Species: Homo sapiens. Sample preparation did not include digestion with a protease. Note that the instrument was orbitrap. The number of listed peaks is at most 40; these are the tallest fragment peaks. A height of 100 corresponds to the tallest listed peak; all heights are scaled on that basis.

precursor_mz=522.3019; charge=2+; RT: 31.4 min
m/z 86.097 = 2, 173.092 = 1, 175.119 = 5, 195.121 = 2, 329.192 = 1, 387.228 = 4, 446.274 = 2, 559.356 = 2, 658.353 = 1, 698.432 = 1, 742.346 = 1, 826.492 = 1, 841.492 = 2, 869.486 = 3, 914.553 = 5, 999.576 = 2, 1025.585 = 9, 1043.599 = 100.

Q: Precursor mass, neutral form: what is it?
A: 1042.589 Da. Working: subtract the proton mass 1.00728 from the m/z, then multiply by 2.

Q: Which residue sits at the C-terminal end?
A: Arginine, written R.

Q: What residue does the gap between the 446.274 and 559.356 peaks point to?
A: gap=113.082; residue=leucine or isoleucine (L/I); residue mass=113.084

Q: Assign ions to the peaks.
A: 175.119 y(1) | 446.274 y(4) | 559.356 y(5) | 914.553 y(8) | 869.486 b(8) | 698.432 y(6)-NH3 | 826.492 y(7)-NH3 | 173.092 a(2) | 841.492 a(8) | 1043.599 p | 86.097 imm. L/I

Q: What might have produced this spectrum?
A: EAQRITGLR
Reliability: 99%

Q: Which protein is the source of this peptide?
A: Dipeptidyl peptidase 2 (DPP7, Q9UHL4), residues 299 to 307.

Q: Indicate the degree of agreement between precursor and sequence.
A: Calculated m/z 522.3014 implies an error of +0.9 ppm.